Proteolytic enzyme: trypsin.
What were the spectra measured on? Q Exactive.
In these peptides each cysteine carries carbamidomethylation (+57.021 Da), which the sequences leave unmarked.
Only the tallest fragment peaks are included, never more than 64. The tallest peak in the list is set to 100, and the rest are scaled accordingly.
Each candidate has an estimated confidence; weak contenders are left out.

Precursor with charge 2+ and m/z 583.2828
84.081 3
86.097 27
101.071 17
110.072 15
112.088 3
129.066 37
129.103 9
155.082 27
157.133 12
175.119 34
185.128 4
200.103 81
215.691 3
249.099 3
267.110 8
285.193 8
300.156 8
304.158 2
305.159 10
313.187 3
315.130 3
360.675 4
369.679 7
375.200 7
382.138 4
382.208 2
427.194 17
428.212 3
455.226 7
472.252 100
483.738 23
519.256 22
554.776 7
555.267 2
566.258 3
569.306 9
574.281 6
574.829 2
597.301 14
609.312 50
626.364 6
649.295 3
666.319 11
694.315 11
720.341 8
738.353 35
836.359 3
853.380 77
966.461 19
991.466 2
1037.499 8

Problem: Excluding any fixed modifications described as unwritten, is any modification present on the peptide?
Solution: Negative.

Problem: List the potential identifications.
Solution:
* GAALDEHPAER (0.99)

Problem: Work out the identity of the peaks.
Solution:
imm(L/I)	86.097
a2	101.071
imm(H)	110.072
imm(R-NH3)	112.088
b2	129.066
AL-CO internal	157.133
y1	175.119
AL internal	185.128
b3	200.103
EH-H2O internal	249.099
EH internal	267.110
a4	285.193
ALD internal	300.156
y2	304.158
y5^2+	305.159
b4	313.187
y6-H2O^2+	360.675
y6^2+	369.679
y3	375.200
DEH internal	382.138
y7^2+	427.194
b5	428.212
y4-NH3	455.226
y4	472.252
y8^2+	483.738
y9^2+	519.256
y10^2+	554.776
prec-H2O^2+	574.281
y5	609.312
a7	666.319
b7	694.315
y6-H2O	720.341
y6	738.353
y7-NH3	836.359
y7	853.380
y8	966.461
y9	1037.499